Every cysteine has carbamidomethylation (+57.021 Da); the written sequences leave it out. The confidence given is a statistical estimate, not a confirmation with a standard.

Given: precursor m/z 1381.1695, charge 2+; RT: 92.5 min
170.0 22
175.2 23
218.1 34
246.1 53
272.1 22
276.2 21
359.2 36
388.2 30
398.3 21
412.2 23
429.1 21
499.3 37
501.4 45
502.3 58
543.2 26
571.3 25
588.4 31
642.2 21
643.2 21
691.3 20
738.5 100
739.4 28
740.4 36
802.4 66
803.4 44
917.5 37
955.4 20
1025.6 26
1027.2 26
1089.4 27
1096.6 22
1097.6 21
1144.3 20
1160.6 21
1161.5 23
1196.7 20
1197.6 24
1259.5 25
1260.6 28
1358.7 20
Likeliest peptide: NMITGAAQM[Oxidation]DGAILVVAATDGPM[Oxidation]PQTR (90%)
Formula: C114H193N33O40S3
Calculated mass: 2760.3245 Da
Backbone bonds with an ion: 10 of 26
Source protein: Elongation factor Tu (tuf, A0QS98)
Location: 93-119
Species: Mycolicibacterium smegmatis
Observed mass: 2760.324 Da
Residues the ladder does not order: N1-M2, T4-A6, A7-L14, V16-T19, G21-M23, P24-Q25
Assigned peaks:
mz,ion
802.4,y7
246.1,b2
501.4,y4
803.4,y7 isotope
499.3,b5-H2O
917.5,y8
359.2,b3
218.1,a2
588.4,b6
1089.4,y10 or b11-NH3
571.3,b6-NH3
1259.5,y12
175.2,y1
1160.6,y11 or b12-NH3
276.2,y2
642.2,b7-NH3
1358.7,y13

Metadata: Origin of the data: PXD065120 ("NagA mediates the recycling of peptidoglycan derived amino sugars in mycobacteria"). In terms of species, the sample is from Mycolicibacterium smegmatis. Recorded for this sample: material: whole cells; medium: Middlebrook 7H9; time: mid-exponential phase (OD600 0.8); genotype: nagA deletion mutant. Proteolysis was carried out with trypsin. Analysis was carried out on Orbitrap Fusion. Fragments were measured at unit resolution, so match them within 0.5 m/z.